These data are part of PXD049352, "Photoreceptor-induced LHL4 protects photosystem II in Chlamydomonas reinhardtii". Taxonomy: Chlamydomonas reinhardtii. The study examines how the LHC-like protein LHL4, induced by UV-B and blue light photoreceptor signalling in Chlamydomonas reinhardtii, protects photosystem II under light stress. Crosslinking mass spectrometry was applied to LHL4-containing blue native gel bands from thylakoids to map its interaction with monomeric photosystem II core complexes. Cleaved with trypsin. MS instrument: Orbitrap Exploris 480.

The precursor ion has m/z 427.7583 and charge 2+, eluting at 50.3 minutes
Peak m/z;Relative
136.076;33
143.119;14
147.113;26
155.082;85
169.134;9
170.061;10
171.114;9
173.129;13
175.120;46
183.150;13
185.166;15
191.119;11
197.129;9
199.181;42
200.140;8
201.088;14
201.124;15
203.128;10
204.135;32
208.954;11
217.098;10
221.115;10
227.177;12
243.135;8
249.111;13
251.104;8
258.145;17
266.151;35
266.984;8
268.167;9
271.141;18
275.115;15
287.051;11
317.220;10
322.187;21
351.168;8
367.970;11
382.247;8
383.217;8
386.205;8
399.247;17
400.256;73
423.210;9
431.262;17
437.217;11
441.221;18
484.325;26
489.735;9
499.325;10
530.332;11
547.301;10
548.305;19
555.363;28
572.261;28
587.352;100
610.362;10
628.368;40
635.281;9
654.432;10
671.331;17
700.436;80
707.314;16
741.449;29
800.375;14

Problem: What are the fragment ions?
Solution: 147.113 -> y1; 204.135 -> y2; 317.220 -> y3; 431.262 -> y4; 530.332 -> y5; 587.352 -> y6; 700.436 -> y7; 399.247 -> y8 2+; 155.082 -> b2; 268.167 -> b3; 271.141 -> internal GVN

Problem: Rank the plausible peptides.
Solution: GPLGVNLGK 0.99

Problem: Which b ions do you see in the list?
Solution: b2 and b3.

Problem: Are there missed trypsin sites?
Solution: None present.